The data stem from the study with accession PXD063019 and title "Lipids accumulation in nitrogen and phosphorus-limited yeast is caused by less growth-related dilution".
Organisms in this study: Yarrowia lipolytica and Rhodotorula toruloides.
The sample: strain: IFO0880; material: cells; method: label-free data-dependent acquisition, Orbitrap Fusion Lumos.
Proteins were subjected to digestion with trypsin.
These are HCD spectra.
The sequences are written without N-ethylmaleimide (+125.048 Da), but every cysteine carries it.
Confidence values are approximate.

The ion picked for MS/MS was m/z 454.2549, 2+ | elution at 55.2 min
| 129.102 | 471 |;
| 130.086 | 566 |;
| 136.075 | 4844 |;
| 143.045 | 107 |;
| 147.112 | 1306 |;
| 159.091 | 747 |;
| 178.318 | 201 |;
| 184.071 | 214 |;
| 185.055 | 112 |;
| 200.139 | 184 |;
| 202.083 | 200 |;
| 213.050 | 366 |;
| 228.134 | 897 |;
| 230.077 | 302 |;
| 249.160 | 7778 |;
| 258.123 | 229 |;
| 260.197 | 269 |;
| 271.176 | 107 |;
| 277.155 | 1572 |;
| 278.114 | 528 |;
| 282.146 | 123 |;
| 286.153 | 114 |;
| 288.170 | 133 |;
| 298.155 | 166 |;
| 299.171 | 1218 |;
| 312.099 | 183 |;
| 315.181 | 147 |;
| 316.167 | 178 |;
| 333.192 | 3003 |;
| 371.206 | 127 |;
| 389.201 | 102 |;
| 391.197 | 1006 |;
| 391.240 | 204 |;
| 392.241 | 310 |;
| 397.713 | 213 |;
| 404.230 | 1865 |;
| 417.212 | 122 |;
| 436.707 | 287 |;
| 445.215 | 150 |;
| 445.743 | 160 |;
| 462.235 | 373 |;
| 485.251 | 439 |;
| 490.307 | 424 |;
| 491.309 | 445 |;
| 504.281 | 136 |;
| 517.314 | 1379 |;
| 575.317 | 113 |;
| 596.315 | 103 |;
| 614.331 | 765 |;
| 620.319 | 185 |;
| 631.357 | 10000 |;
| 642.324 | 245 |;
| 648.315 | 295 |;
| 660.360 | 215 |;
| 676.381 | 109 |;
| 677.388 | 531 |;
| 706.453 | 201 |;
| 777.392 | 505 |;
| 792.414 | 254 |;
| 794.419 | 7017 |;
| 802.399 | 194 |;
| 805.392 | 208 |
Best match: LYNLAWK
Estimated confidence: 99%
Other possibilities: none
Formula: C45H66N10O10
Monoisotopic mass: 906.4963 Da
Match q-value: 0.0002
Stretches of unproven order: none
Fragment ions:
129.102 y1-H2O
130.086 y1-NH3
136.075 imm Y
147.112 y1
159.091 imm W
200.139 int. NL-CO
228.134 int. NL
249.160 a2
258.123 int. AW
277.155 b2
278.114 int. YN
299.171 int. NLA
315.181 y2-H2O
316.167 y2-NH3
333.192 y2
371.206 int. LAW
389.201 y6-NH3^2
391.197 b3
397.713 y6^2
404.230 y3
445.743 prec-NH3^2
462.235 int. YNLA
485.251 int. NLAW
504.281 b4
517.314 y4
575.317 b5
614.331 y5-NH3
631.357 y5
777.392 y6-NH3
794.419 y6